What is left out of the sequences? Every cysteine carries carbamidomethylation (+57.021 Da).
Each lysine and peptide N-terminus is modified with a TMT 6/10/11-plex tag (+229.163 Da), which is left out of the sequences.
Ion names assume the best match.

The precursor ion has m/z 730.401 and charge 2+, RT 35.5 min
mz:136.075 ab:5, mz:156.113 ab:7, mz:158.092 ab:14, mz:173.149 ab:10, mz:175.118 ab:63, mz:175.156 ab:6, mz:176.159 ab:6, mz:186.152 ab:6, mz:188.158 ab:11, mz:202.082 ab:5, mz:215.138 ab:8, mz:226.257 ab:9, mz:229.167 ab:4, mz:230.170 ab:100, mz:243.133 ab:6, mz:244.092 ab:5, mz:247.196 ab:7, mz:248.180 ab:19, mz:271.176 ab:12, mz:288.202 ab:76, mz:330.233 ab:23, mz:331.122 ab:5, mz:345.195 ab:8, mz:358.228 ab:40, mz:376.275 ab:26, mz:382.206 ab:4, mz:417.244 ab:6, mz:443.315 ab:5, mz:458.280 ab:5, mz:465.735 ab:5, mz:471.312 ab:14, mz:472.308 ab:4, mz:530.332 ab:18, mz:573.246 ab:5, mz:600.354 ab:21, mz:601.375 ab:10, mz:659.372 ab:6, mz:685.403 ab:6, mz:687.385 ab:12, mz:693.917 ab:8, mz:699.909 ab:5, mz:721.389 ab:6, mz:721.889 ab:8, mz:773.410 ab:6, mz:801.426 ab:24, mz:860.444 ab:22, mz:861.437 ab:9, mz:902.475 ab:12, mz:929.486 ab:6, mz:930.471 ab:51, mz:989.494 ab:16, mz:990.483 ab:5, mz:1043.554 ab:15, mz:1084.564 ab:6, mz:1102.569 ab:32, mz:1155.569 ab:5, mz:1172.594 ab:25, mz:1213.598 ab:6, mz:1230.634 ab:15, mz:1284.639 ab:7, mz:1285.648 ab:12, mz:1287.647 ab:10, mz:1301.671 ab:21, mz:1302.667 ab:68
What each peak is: 175.118 -> y1 +R | 288.202 -> y2 +I | 417.244 -> y3 +E | 530.332 -> y4 +I | 659.372 -> y5 +E | 773.410 -> y6 +N | 860.444 -> y7 +S | 989.494 -> y8 +E | 1102.569 -> y9 +L | 358.228 -> b1 +Q | 471.312 -> b2 +L | 600.354 -> b3 +E | 687.385 -> b4 +S | 801.426 -> b5 +N | 930.471 -> b6 +E | 1043.554 -> b7 +I | 1172.594 -> b8 +E | 158.092 -> y1-NH3 | 271.176 -> y2-NH3 | 1084.564 -> y9-H2O | 1155.569 -> b8-NH3 | 330.233 -> a1 | 443.315 -> a2 | 902.475 -> a6 | 721.389 -> prec-H2O^2 | 721.889 -> prec-NH3^2 | 202.082 -> int(SN) | 215.138 -> int(LE-CO) | 243.133 -> int(LE) | 244.092 -> int(NE) | 331.122 -> int(ESN) | 230.170 -> intact tag
Sequences that fit:
#1 QLESNEIEIR (99%)
Modified residues: only the fixed ones; Share of listed intensity explained: 67%; Bond coverage: 9 of 9; Source protein: Ras association domain-containing protein 8 (RASSF8, Q8NHQ8); Residues: 183-192; Observed mass: 1458.787 Da; Order not fixed by the main ion series: none

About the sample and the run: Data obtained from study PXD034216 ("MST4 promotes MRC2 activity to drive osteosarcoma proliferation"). This sample is of Homo sapiens origin. The protease used was trypsin. Note that the data were acquired on Orbitrap Fusion with HCD fragmentation.